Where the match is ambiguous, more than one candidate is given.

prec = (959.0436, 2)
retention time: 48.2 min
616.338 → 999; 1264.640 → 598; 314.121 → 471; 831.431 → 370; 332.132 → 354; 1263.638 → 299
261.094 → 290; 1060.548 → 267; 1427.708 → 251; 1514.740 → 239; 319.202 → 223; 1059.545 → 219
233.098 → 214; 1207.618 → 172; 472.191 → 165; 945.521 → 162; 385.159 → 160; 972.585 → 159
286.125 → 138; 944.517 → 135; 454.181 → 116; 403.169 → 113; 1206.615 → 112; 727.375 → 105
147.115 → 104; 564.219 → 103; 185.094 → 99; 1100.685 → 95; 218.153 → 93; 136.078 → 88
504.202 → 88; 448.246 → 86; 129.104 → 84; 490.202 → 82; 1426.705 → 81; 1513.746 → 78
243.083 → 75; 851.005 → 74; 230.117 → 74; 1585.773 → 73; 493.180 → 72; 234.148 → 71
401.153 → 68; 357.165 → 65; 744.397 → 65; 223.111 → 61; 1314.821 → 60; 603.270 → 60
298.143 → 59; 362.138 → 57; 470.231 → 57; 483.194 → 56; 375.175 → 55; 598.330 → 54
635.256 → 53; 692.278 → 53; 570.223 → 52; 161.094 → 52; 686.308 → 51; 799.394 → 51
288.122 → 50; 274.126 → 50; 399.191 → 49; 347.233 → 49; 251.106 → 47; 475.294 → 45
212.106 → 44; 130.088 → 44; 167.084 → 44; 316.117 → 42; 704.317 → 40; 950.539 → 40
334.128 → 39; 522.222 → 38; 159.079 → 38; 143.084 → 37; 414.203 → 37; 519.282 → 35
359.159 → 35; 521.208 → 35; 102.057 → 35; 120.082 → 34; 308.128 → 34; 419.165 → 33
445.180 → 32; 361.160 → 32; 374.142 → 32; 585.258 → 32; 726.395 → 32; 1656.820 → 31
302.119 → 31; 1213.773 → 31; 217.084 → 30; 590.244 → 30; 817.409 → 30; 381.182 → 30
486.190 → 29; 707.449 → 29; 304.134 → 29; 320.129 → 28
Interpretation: TDTGEVTIKPTSLVQLSK
Confidence: highly likely, 90%
Mods: none | Formula: C83H145N21O30 | Theoretical neutral mass: 1916.0466 Da | Precursor error: +13.6 ppm | Intensity explained: 13% | Neutral mass: 1916.073 Da | Order not fixed by the main ion series: T1-D2, T3-E5, P10-V14
Identified fragments: y1 = 147.115; y2 = 234.148; y3 = 347.233; y4 = 475.294; y9 = 972.585; y10 = 1100.685; y11 = 1213.773; y12 = 1314.821; y13++ = 707.449; y16++ = 851.005; b2 = 217.084; b5 = 504.202; b6 = 603.270; b7 = 704.317; b8 = 817.409; y1-H2O = 129.104; y1-NH3 = 130.088; b5-H2O = 486.190; b6-H2O = 585.258; b7-H2O = 686.308; b8-H2O = 799.394; precursor-NH3++ = 950.539; E immonium = 102.057
Probably mixed in: EMAASYGFDISQPAETAK (2+, m/z 958.45): y2 = 218.153; b2 = 261.094; y3 = 319.202; b3 = 332.132; b4 = 403.169; y4 = 448.246; b5 = 490.202; y5 = 519.282; y6 = 616.338; y7 = 744.397; y8 = 831.431; y9 = 944.517; y10 = 1059.545; y11 = 1206.615; y12 = 1263.638; y13 = 1426.705; y14 = 1513.746

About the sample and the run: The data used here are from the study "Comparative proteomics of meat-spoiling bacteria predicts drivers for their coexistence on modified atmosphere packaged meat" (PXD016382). The sample: material: bacterial cells; medium: meat simulation medium; time: exponential growth phase. Protein digestion was performed with trypsin. Mass spectrometer: Q Exactive HF-X. Fragmentation method: HCD.